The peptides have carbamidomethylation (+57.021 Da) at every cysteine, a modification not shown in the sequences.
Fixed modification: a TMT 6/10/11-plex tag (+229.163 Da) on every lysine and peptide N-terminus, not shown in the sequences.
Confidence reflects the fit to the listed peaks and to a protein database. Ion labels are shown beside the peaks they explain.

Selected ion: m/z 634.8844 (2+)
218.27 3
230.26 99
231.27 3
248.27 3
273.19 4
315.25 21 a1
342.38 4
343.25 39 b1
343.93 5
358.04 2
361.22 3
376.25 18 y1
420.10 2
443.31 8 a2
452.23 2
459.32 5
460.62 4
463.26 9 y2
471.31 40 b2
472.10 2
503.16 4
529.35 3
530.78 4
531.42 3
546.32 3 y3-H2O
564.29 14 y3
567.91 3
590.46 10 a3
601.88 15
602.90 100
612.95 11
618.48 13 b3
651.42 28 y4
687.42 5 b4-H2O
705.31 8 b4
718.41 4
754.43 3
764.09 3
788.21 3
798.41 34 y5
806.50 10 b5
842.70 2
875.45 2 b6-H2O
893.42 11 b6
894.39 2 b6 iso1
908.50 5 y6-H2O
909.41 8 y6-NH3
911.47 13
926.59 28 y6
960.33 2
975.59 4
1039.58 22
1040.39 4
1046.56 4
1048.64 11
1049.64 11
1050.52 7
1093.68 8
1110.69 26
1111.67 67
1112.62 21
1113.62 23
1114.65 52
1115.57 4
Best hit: LQFSTSK, probability 0.99
Modified residues: only the fixed ones
Chemical formula: C52[13C]8H99N11[15N]2O16
Monoisotopic mass: 1267.7542 Da
Precursor mass error: +0.1 ppm
Explained intensity: 35%
Bonds covered: 6 of 6
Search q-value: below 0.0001
Source protein: Cadherin-related family member 2 (Cdhr2, E9Q7P9)
Residues: 1049-1055
Taxon: Mus musculus
Order not fixed by the main ion series: none

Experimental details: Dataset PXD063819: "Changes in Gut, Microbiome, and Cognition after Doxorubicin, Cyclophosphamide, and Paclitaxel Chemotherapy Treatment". The sample comes from Mus musculus. Cleaved with trypsin. Spectra were acquired on Orbitrap Eclipse. The fragment scans are low resolution (about ±0.5 m/z).